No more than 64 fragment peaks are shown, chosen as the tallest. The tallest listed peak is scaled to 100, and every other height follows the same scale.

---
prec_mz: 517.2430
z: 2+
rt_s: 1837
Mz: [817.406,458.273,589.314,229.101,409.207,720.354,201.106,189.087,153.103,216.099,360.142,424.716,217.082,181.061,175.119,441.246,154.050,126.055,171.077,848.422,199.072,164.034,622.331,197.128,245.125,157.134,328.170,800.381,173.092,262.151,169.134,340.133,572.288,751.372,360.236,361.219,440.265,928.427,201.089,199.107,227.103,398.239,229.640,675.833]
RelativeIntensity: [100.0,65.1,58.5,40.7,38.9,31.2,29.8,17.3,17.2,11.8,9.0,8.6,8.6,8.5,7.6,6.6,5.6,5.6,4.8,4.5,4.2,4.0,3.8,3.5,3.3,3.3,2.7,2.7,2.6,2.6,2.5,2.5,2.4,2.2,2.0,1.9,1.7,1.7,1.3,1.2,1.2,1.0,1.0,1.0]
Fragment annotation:
- 175.119: y1
- 262.151: y2
- 361.219: y3
- 458.273: y4
- 229.640: y4++
- 589.314: y5
- 720.354: y6
- 817.406: y7
- 409.207: y7++
- 217.082: b2
- 245.125: y2-NH3
- 440.265: y4-H2O
- 441.246: y4-NH3
- 572.288: y5-NH3
- 800.381: y7-NH3
- 199.072: b2-H2O
- 189.087: a2
- 169.134: int. PV-CO
- 197.128: int. PV
- 199.107: int. Q[Deamidated]P-CO
- 201.106: int. PM-CO
- 227.103: int. Q[Deamidated]P
- 229.101: int. PM
- 328.170: int. MPV
- 360.142: int. PMM
Suggested sequence: SQ[Deamidated]PMMPVSR
Estimated probability: 0.98
Other possibilities: none
Modified residues: deamidation on Q2; Chemical formula: C42H72N12O14S2; Monoisotopic mass: 1032.4732 Da; Error: -1.7 ppm; Cleavages seen: 7 of 8; Taxon: Homo sapiens

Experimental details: Species sampled: Homo sapiens. enzyme=trypsin. These are HCD spectra.